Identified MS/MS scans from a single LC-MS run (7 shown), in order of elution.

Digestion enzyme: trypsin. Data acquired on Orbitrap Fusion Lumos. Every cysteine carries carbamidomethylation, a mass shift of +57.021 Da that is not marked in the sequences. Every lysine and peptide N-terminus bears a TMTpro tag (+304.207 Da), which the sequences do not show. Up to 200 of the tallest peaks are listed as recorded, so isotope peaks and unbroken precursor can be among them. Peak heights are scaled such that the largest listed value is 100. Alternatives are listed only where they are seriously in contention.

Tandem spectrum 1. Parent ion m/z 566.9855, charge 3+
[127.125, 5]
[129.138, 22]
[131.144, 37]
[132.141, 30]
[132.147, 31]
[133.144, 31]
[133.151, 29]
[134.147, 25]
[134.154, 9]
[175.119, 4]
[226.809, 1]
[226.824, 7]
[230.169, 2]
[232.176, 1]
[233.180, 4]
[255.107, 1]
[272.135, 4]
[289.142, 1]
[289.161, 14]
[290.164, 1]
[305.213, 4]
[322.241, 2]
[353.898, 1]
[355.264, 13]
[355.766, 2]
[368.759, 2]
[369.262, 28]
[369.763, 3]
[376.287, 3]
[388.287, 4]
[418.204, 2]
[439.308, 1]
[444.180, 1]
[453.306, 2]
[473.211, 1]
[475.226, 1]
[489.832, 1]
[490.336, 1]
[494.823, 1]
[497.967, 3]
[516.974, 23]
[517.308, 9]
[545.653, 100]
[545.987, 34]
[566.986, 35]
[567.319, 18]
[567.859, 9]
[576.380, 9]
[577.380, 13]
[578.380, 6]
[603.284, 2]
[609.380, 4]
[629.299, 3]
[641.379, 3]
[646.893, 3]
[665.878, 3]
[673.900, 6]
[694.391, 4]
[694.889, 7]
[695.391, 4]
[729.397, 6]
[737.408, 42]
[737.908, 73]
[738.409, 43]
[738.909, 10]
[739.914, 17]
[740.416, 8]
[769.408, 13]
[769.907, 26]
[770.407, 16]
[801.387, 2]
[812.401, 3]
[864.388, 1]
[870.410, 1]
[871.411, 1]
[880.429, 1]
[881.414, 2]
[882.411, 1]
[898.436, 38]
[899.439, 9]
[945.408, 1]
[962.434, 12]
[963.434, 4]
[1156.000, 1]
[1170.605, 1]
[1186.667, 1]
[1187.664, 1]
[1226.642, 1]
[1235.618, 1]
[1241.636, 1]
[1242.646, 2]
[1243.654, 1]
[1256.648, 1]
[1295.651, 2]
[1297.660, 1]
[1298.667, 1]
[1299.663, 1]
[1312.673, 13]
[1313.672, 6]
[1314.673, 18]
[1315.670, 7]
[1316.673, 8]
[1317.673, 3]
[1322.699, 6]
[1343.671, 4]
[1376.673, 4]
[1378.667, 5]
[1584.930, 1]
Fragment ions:
* 175.12 = y1 +R
* 289.16 = y2 +N
* 418.20 = y3 +E
* 962.43 = y9
* 369.26 = b1^2+ +K
* 453.31 = b3^2+ +PA
* 641.38 = b7^2+
* 272.14 = y2-17
* 629.30 = y6-64
* 801.39 = y8-64
* 898.44 = y9-64
* 945.41 = y9-17
* 473.21 = y9-17^2+
* 494.82 = b4-18^2+
* 545.65 = p-64^3+
* 566.99 = p^3+
* 305.21 = intact tag
* 127.13 = reporter ion
* 129.14 = reporter ion
* 131.14 = reporter ion
* 132.14 = reporter ion
* 132.15 = reporter ion
* 133.14 = reporter ion
* 133.15 = reporter ion
* 134.15 = reporter ion
* 134.15 = reporter ion
* 290.16 = y2 isotope
* 369.76 = b1^2+ isotope
* 545.99 = p-64^3+ isotope
* 567.32 = p^3+ isotope
* 899.44 = y9-64 isotope
* 963.43 = y9 isotope
Match: KPATAGM[+15.9949]ENR
ID confidence: highly likely, 90%
Modifications: oxidation on M7
Precursor mass error: -1.9 ppm
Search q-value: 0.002

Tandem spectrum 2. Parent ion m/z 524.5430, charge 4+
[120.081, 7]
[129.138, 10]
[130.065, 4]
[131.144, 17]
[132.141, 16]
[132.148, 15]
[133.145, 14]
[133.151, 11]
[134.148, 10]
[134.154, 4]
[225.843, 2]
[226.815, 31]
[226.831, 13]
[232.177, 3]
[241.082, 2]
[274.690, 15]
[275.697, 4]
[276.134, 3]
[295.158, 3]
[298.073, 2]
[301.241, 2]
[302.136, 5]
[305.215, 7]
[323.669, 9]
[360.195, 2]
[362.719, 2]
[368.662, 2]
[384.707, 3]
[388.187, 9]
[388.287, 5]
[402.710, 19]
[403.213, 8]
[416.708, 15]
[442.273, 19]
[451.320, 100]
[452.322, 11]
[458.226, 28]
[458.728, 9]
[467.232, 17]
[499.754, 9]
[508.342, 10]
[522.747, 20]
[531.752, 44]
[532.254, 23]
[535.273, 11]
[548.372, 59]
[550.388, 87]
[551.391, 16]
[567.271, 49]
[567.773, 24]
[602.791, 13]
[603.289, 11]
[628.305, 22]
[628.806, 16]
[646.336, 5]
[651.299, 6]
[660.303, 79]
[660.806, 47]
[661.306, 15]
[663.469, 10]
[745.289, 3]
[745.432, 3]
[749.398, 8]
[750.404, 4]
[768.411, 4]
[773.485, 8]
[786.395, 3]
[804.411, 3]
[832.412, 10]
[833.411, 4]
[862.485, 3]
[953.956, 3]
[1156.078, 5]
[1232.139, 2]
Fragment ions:
* 451.32 = y1 +K
* 550.39 = y2 +V
* 275.70 = y2^2+
* 663.47 = y3 +I
* 442.27 = b1 +H
* 295.16 = b2^2+ +M[+15.9949]
* 646.34 = b3 +G
* 323.67 = b3^2+
* 832.41 = b4 +W
* 416.71 = b4^2+
* 467.23 = b5^2+ +T
* 531.75 = b6^2+ +E
* 567.27 = b7^2+ +A
* 602.79 = b8^2+ +A
* 660.30 = b9^2+ +D
* 768.41 = b4-64
* 458.23 = b5-18^2+
* 522.75 = b6-18^2+
* 651.30 = b9-18^2+
* 804.41 = a4
* 302.14 = int. TEA
* 305.22 = intact tag
* 129.14 = reporter ion
* 131.14 = reporter ion
* 132.14 = reporter ion
* 132.15 = reporter ion
* 133.15 = reporter ion
* 133.15 = reporter ion
* 134.15 = reporter ion
* 134.15 = reporter ion
* 452.32 = y1 isotope
* 458.73 = b5-18^2+ isotope
* 532.25 = b6^2+ isotope
* 551.39 = y2 isotope
* 567.77 = b7^2+ isotope
* 603.29 = b8^2+ isotope
* 660.81 = b9^2+ isotope
* 661.31 = b9^2+ 2nd isotope
* 833.41 = b4 isotope
Match: HM[+15.9949]GWTEAADLIVK
ID confidence: almost certain, 99%
Modifications: oxidation on M2
Precursor mass error: +0.0 ppm
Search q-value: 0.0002

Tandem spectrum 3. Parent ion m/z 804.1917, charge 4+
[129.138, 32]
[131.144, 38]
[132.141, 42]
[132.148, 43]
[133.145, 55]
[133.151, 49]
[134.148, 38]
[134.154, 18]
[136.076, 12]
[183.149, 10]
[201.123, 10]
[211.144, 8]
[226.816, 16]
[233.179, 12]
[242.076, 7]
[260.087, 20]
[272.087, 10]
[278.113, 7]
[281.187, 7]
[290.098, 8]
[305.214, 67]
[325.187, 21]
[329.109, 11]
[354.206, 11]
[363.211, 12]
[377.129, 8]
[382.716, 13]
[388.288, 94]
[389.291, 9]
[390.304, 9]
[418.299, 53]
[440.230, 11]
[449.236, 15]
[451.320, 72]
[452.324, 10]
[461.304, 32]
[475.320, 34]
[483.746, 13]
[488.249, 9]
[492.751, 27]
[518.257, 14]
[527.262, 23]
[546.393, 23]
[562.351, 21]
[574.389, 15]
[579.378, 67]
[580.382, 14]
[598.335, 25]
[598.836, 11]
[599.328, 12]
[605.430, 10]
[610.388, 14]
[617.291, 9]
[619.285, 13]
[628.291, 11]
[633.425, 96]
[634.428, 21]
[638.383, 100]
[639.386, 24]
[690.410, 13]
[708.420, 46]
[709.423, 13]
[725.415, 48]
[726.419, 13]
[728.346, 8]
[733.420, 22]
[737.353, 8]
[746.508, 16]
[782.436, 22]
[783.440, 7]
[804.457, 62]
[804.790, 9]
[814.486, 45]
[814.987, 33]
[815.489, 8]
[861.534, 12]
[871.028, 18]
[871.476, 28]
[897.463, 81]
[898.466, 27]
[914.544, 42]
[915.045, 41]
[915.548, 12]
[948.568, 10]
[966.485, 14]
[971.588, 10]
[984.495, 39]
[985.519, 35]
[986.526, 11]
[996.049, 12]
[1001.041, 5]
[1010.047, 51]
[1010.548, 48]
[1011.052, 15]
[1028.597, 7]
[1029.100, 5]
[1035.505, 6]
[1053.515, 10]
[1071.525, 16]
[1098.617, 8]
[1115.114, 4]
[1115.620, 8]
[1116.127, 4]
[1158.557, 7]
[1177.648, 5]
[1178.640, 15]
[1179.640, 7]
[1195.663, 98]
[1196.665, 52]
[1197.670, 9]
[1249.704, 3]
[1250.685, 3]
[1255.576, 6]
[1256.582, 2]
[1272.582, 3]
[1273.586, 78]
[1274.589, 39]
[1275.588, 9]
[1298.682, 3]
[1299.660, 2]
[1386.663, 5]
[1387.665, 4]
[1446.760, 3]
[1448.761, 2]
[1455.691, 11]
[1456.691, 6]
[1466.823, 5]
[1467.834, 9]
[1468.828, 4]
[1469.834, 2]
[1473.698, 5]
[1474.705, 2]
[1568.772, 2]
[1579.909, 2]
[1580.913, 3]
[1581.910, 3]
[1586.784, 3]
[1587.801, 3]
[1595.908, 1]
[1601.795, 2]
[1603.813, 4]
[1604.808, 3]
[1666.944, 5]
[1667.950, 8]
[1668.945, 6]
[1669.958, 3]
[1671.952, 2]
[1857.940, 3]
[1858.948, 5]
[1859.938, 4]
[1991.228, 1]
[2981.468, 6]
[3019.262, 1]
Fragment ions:
* 451.32 = y1 +K
* 579.38 = y2 +Q
* 708.42 = y3 +E
* 871.48 = y4 +Y
* 985.52 = y5 +N
* 1098.62 = y6 +L
* 1195.66 = y7 +P
* 598.34 = y7^2+
* 814.49 = y8^2+ +K
* 871.03 = y9^2+ +L
* 914.54 = y10^2+ +S
* 1028.60 = y12^2+ +DI
* 418.30 = b1 +I
* 475.32 = b2 +G
* 638.38 = b3 +Y
* 725.42 = b4 +S
* 782.44 = b5 +G
* 897.46 = b6 +D
* 984.50 = b7 +S
* 1071.53 = b8 +S
* 1158.56 = b9 +S
* 1273.59 = b10 +D
* 1386.66 = b11 +I
* 1473.70 = b12 +S
* 1586.78 = b13 +L
* 1010.05 = b14^2+ +K
* 1115.11 = b16^2+ +PL
* 562.35 = y2-17
* 690.41 = y3-18
* 1177.65 = y7-18
* 1178.64 = y7-17
* 966.49 = b7-18
* 1053.52 = b8-18
* 1255.58 = b10-18
* 1455.69 = b12-18
* 1568.77 = b13-18
* 1001.04 = b14-18^2+
* 390.30 = a1
* 610.39 = a3
* 183.15 = int. PL-28
* 201.12 = int. IS
* 211.14 = int. PL
* 242.08 = int. SGD-18
* 260.09 = int. SGD
* 272.09 = int. DSS-18
* 278.11 = int. NY
* 290.10 = int. DSS
* 325.19 = int. PLN
* 377.13 = int. DSSS
* 488.25 = int. PLNY
* 546.39 = int. LK
* 617.29 = int. PLNYE
* 633.43 = int. SLK
* 746.51 = int. ISLK
* 136.08 = Imm-Y
* 305.21 = intact tag
* 129.14 = reporter ion
* 131.14 = reporter ion
* 132.14 = reporter ion
* 132.15 = reporter ion
* 133.15 = reporter ion
* 133.15 = reporter ion
* 134.15 = reporter ion
* 134.15 = reporter ion
* 452.32 = y1 isotope
* 580.38 = y2 isotope
* 598.84 = y7^2+ isotope
* 634.43 = int. SLK isotope
* 639.39 = b3 isotope
* 709.42 = y3 isotope
* 726.42 = b4 isotope
* 783.44 = b5 isotope
* 814.99 = y8^2+ isotope
* 815.49 = y8^2+ 2nd isotope
* 898.47 = b6 isotope
* 915.05 = y10^2+ isotope
* 915.55 = y10^2+ 2nd isotope
* 986.53 = y5 isotope
* 1010.55 = b14^2+ isotope
* 1011.05 = b14^2+ 2nd isotope
* 1029.10 = y12^2+ isotope
* 1115.62 = b16^2+ isotope
* 1116.13 = b16^2+ 2nd isotope
* 1179.64 = y7-17 isotope
* 1196.67 = y7 isotope
* 1197.67 = y7 2nd isotope
* 1256.58 = b10-18 isotope
* 1274.59 = b10 isotope
* 1275.59 = b10 2nd isotope
* 1387.67 = b11 isotope
* 1456.69 = b12-18 isotope
* 1474.71 = b12 isotope
Match: IGYSGDSSSDISLKPLNYEQK
ID confidence: almost certain, 99%
Modifications: only the fixed ones
Precursor mass error: -0.3 ppm
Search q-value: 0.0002

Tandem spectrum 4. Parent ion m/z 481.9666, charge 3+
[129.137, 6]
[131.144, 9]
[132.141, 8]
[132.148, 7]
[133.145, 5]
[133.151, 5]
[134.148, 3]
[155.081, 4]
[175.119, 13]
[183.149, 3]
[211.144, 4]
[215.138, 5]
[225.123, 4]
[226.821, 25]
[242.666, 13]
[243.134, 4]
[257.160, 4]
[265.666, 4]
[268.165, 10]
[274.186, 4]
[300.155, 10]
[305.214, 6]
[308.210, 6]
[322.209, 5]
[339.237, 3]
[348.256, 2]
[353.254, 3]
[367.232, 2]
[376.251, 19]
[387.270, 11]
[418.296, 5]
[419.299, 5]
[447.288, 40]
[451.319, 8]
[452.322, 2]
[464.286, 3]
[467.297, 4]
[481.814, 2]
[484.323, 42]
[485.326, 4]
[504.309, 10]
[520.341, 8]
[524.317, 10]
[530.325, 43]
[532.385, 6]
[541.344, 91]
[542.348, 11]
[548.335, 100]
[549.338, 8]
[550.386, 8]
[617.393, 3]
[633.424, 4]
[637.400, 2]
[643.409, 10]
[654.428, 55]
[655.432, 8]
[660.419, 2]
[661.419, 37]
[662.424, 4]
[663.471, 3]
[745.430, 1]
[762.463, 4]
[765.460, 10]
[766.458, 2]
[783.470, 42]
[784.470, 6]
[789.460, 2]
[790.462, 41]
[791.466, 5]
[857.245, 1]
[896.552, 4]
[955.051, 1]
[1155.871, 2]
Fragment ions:
* 175.12 = y1 +R
* 274.19 = y2 +V
* 387.27 = y3 +L
* 484.32 = y4 +P
* 242.67 = y4^2+
* 541.34 = y5 +G
* 654.43 = y6 +L
* 783.47 = y7 +E
* 896.55 = y8 +I
* 376.25 = b1 +A
* 447.29 = b2 +A
* 548.34 = b3 +T
* 661.42 = b4 +I
* 790.46 = b5 +E
* 257.16 = y2-17
* 467.30 = y4-17
* 524.32 = y5-17
* 637.40 = y6-17
* 765.46 = y7-18
* 530.33 = b3-18
* 643.41 = b4-18
* 348.26 = a1
* 520.34 = a3
* 633.42 = a4
* 762.46 = a5
* 155.08 = int. GP
* 183.15 = int. PL-28
* 211.14 = int. PL
* 215.14 = int. TI
* 225.12 = int. IE-18
* 243.13 = int. IE
* 268.17 = int. LGP
* 300.16 = int. ELG
* 367.23 = int. GPLV
* 305.21 = intact tag
* 129.14 = reporter ion
* 131.14 = reporter ion
* 132.14 = reporter ion
* 132.15 = reporter ion
* 133.15 = reporter ion
* 133.15 = reporter ion
* 134.15 = reporter ion
* 485.33 = y4 isotope
* 542.35 = y5 isotope
* 549.34 = b3 isotope
* 655.43 = y6 isotope
* 662.42 = b4 isotope
* 766.46 = y7-18 isotope
* 784.47 = y7 isotope
* 791.47 = b5 isotope
Match: AATIELGPLVR
ID confidence: almost certain, 99%
Modifications: only the fixed ones
Precursor mass error: -0.1 ppm
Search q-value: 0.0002

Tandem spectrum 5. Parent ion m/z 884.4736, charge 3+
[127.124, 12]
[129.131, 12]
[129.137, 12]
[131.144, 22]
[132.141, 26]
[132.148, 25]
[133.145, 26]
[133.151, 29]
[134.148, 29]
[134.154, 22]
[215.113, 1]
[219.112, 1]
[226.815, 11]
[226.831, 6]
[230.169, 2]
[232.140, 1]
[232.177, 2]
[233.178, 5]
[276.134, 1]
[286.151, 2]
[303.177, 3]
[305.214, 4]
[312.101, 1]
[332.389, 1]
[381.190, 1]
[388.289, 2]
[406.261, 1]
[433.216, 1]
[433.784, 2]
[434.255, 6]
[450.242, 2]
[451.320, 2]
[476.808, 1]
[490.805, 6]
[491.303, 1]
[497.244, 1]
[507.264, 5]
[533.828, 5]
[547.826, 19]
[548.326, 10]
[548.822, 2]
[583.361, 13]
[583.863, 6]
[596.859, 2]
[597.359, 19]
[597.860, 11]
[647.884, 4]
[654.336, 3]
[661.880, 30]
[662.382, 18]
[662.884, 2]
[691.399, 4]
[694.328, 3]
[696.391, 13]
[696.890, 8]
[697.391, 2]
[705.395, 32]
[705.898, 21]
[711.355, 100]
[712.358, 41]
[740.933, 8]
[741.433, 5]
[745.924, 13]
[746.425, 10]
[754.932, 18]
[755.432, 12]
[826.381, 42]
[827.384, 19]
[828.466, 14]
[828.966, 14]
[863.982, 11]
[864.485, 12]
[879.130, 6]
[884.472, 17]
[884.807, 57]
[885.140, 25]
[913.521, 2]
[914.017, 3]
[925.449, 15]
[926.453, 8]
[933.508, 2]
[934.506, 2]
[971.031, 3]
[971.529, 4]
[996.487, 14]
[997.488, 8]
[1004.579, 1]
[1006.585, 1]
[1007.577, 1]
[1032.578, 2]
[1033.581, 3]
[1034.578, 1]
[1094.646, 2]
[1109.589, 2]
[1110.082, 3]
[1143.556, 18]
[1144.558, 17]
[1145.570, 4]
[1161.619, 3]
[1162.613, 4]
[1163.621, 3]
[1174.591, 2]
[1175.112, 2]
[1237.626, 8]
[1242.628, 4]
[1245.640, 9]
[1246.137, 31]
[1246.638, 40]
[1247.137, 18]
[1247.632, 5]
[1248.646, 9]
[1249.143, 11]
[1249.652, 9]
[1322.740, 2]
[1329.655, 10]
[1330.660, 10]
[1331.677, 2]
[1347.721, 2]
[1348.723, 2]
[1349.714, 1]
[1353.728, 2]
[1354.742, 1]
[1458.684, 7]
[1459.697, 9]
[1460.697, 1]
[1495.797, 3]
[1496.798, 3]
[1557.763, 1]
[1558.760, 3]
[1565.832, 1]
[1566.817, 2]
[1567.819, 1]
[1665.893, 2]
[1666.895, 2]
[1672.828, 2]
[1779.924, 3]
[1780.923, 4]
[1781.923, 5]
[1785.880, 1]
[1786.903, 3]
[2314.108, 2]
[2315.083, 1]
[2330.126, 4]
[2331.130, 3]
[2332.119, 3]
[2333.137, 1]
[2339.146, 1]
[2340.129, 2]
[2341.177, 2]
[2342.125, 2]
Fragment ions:
* 232.14 = y2 +GR
* 303.18 = y3 +A
* 450.24 = y4 +F
* 507.26 = y5 +G
* 654.34 = y6 +F
* 711.36 = y7 +G
* 434.26 = b1 +E
* 433.78 = b2^2+ +K
* 490.81 = b3^2+ +N
* 1094.65 = b4 +N
* 547.83 = b4^2+
* 597.36 = b5^2+ +V
* 1322.74 = b6 +E
* 661.88 = b6^2+
* 705.40 = b7^2+ +S
* 754.93 = b8^2+ +V
* 828.47 = b9^2+ +F
* 863.98 = b10^2+ +A
* 913.52 = b11^2+ +V
* 215.11 = y2-17
* 286.15 = y3-17
* 433.22 = y4-17
* 694.33 = y7-17
* 696.39 = b7-18^2+
* 745.92 = b8-18^2+
* 406.26 = a1
* 219.11 = int. FA
* 276.13 = int. GFA
* 305.21 = intact tag
* 127.12 = reporter ion
* 129.13 = reporter ion
* 129.14 = reporter ion
* 131.14 = reporter ion
* 132.14 = reporter ion
* 132.15 = reporter ion
* 133.15 = reporter ion
* 133.15 = reporter ion
* 134.15 = reporter ion
* 134.15 = reporter ion
* 491.30 = b3^2+ isotope
* 548.33 = b4^2+ isotope
* 548.82 = b4^2+ 2nd isotope
* 597.86 = b5^2+ isotope
* 662.38 = b6^2+ isotope
* 662.88 = b6^2+ 2nd isotope
* 696.89 = b7-18^2+ isotope
* 697.39 = b7-18^2+ 2nd isotope
* 705.90 = b7^2+ isotope
* 712.36 = y7 isotope
* 746.43 = b8-18^2+ isotope
* 755.43 = b8^2+ isotope
* 828.97 = b9^2+ isotope
* 864.49 = b10^2+ isotope
* 914.02 = b11^2+ isotope
Match: EKNNVESVFAVNGFGFAGR picked at isotope +1
ID confidence: highly likely, 90%
Modifications: only the fixed ones

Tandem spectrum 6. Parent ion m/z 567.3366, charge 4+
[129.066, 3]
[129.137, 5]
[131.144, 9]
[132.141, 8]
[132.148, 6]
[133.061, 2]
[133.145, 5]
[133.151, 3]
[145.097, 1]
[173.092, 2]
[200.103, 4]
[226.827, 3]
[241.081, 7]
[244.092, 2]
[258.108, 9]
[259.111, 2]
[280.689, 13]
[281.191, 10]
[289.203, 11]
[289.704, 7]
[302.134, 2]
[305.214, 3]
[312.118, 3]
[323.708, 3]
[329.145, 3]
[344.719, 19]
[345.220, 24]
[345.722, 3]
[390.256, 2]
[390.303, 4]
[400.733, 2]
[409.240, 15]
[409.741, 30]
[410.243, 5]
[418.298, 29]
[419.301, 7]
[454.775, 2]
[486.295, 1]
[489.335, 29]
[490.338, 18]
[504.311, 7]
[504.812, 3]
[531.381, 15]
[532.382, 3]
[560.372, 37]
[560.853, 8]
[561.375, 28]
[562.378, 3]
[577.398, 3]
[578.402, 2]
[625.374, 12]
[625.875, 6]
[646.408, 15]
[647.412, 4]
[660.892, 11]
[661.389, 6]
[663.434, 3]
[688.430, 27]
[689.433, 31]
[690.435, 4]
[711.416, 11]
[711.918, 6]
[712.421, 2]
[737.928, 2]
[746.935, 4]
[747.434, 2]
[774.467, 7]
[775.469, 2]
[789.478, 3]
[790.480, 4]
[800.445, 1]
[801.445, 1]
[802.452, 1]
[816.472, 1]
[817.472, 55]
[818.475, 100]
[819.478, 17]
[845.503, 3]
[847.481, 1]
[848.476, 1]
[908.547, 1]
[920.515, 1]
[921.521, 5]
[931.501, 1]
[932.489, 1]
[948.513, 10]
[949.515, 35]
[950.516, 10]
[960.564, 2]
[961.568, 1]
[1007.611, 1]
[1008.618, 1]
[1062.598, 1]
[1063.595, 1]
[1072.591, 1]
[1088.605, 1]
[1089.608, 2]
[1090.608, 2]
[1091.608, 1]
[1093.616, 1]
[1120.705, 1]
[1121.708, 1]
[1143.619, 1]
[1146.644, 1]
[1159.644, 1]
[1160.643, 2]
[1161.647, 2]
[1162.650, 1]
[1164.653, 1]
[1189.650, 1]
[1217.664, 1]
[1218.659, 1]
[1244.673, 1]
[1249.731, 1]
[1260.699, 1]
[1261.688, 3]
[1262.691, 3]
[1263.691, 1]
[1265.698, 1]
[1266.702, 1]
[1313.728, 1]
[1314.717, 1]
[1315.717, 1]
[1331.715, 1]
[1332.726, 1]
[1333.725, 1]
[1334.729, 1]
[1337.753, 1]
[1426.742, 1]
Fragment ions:
* 226.83 = y3^3+ +AKR
* 390.26 = y4^2+ +T
* 908.55 = y5 +E
* 454.78 = y5^2+
* 1007.61 = y6 +V
* 504.31 = y6^2+
* 1120.71 = y7 +I
* 560.85 = y7^2+
* 1249.73 = y8 +E
* 625.37 = y8^2+
* 660.89 = y9^2+ +A
* 711.42 = y10^2+ +T
* 746.94 = y11^2+ +A
* 418.30 = b1 +L
* 531.38 = b2 +I
* 646.41 = b3 +D
* 774.47 = b4 +Q
* 845.50 = b5 +A
* 737.93 = y11-18^2+
* 390.30 = a1
* 302.13 = int. TAE
* 305.21 = intact tag
* 129.14 = reporter ion
* 131.14 = reporter ion
* 132.14 = reporter ion
* 132.15 = reporter ion
* 133.15 = reporter ion
* 133.15 = reporter ion
* 419.30 = b1 isotope
* 504.81 = y6^2+ isotope
* 532.38 = b2 isotope
* 625.88 = y8^2+ isotope
* 647.41 = b3 isotope
* 661.39 = y9^2+ isotope
* 711.92 = y10^2+ isotope
* 712.42 = y10^2+ 2nd isotope
* 747.43 = y11^2+ isotope
* 775.47 = b4 isotope
* 1008.62 = y6 isotope
* 1121.71 = y7 isotope
Match: LIDQATAEIVETAKR
ID confidence: almost certain, 99%
Modifications: only the fixed ones
Precursor mass error: -0.7 ppm
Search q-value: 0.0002

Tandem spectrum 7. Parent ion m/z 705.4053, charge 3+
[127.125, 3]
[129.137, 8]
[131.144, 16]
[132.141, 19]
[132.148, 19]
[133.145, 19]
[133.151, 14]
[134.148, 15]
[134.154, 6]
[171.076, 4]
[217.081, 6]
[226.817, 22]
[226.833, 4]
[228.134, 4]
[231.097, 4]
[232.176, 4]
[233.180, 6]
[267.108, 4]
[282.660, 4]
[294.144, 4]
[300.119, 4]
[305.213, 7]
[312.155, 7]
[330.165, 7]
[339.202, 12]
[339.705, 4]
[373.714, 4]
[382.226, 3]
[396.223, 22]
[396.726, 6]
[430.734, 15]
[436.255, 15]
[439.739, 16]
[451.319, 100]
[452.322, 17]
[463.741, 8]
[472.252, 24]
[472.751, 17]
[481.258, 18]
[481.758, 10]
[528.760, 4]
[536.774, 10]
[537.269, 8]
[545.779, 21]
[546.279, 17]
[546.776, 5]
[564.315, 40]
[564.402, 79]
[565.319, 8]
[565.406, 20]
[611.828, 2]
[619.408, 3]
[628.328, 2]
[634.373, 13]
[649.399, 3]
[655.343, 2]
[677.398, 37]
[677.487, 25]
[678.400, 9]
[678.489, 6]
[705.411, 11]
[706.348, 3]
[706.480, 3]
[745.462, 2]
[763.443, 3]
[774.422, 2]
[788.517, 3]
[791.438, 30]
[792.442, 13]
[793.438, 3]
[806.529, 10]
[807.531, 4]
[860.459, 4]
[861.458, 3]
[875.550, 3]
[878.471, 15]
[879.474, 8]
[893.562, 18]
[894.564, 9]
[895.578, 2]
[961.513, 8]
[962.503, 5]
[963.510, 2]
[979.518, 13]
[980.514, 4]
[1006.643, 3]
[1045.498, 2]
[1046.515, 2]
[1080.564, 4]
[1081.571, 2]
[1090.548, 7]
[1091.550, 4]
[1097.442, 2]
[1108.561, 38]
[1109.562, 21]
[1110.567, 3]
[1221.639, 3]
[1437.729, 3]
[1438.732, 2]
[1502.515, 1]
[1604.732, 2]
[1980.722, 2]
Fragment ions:
* 451.32 = y1 +K
* 564.40 = y2 +I
* 677.49 = y3 +L
* 806.53 = y4 +E
* 893.56 = y5 +S
* 1006.64 = y6 +I
* 436.26 = b1 +M
* 564.32 = b2 +Q
* 677.40 = b3 +L
* 791.44 = b4 +N
* 878.47 = b5 +S
* 979.52 = b6 +T
* 1108.56 = b7 +E
* 1221.64 = b8 +I
* 1437.73 = b10 +SE
* 788.52 = y4-18
* 875.55 = y5-18
* 860.46 = b5-18
* 961.51 = b6-18
* 1090.55 = b7-18
* 649.40 = a3
* 763.44 = a4
* 1080.56 = a7
* 217.08 = int. SE
* 228.13 = int. LN
* 231.10 = int. TE
* 312.16 = int. EIS-18
* 330.17 = int. EIS
* 305.21 = intact tag
* 127.13 = reporter ion
* 129.14 = reporter ion
* 131.14 = reporter ion
* 132.14 = reporter ion
* 132.15 = reporter ion
* 133.15 = reporter ion
* 133.15 = reporter ion
* 134.15 = reporter ion
* 134.15 = reporter ion
* 452.32 = y1 isotope
* 565.32 = b2 isotope
* 565.41 = y2 isotope
* 678.40 = b3 isotope
* 678.49 = y3 isotope
* 792.44 = b4 isotope
* 793.44 = b4 2nd isotope
* 807.53 = y4 isotope
* 861.46 = b5-18 isotope
* 879.47 = b5 isotope
* 894.56 = y5 isotope
* 980.51 = b6 isotope
* 1081.57 = a7 isotope
* 1091.55 = b7-18 isotope
* 1109.56 = b7 isotope
* 1110.57 = b7 2nd isotope
* 1438.73 = b10 isotope
Match: MQLNSTEISELIK
ID confidence: almost certain, 99%
Modifications: only the fixed ones
Precursor mass error: -0.4 ppm
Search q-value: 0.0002